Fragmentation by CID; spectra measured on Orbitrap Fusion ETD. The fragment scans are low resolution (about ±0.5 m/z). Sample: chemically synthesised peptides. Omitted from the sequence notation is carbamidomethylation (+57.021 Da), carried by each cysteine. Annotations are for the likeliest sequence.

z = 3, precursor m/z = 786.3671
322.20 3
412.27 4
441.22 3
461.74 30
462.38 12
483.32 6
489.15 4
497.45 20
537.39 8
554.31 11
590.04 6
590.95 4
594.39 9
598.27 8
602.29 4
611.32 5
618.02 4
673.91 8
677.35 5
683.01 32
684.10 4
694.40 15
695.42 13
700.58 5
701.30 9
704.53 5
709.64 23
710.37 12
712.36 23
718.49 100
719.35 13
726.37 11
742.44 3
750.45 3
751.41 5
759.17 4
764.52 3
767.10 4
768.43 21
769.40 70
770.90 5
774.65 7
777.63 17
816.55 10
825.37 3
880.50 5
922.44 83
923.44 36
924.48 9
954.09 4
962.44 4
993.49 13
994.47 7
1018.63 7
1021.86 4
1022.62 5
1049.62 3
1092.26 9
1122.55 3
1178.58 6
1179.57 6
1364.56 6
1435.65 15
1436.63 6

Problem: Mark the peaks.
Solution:
- y2 +FR, 322.20
- y4 +M[Oxidation]E, 598.27
- y5 +Q, 726.37
- y6 +V, 825.37
- y7 +P, 922.44
- y7²⁺, 461.74
- y8 +A, 993.49
- y8²⁺, 497.45
- y9 +E, 1122.55
- y10 +G, 1179.57
- b4, 412.27
- b9, 962.44
- b10 +S, 1049.62
- b11 +E, 1178.58
- b13 +GE, 1364.56
- b13²⁺, 683.01
- b14 +A, 1435.65
- b14²⁺, 718.49
- b15²⁺ +P, 767.10
- b16²⁺ +V, 816.55
- b17²⁺ +Q, 880.50
- b18²⁺ +M[Oxidation], 954.09
- b19²⁺ +E, 1018.63
- b20²⁺ +F, 1092.26
- a5, 483.32
- y7 isotope, 923.44
- y8 isotope, 994.47
- b14 isotope, 1436.63

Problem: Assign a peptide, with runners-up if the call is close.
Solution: SNLPVHQDASEGEAPVQM[Oxidation]EFR
Probability correct: 0.99
Close rivals: none

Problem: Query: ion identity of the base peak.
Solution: It is b14²⁺ at m/z 718.49: the first 14 residues (SNLPVHQDASEGEA), charge 2+.

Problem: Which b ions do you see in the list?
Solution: b4, b9, b10, b11, b13, b14, b15, b16, b17, b18, b19 and b20.